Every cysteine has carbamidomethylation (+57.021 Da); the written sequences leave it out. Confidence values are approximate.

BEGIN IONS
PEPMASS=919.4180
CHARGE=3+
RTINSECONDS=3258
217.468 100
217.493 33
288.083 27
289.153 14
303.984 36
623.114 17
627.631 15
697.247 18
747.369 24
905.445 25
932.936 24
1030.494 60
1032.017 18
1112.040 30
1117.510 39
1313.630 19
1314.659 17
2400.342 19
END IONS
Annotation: {"y19^2": 1030.494, "y10": 1117.510, "y20^2": 1112.040, "b3": 288.083, "y8": 905.445, "y12": 1313.630, "b6": 697.247}
Match: DGDVM[Oxidation]YPVGYSDKPVPDTSVQEADR (prob. 90%)
Formula: C117H178N30O45S | Precursor mass error: +1.4 ppm | Matched intensity: 41% | Bonds covered: 6 of 24 | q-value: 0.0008 | Protein: ER membrane protein complex subunit 4 (emc4, Q6P011) | Position in protein: 44-68 | Measured neutral mass: 2755.232 Da

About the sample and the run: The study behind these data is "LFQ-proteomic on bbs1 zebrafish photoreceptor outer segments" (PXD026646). Sample from Danio rerio. The proteins were cleaved with trypsin. For these measurements the instrument was Q Exactive HF and fragmentation was done by HCD.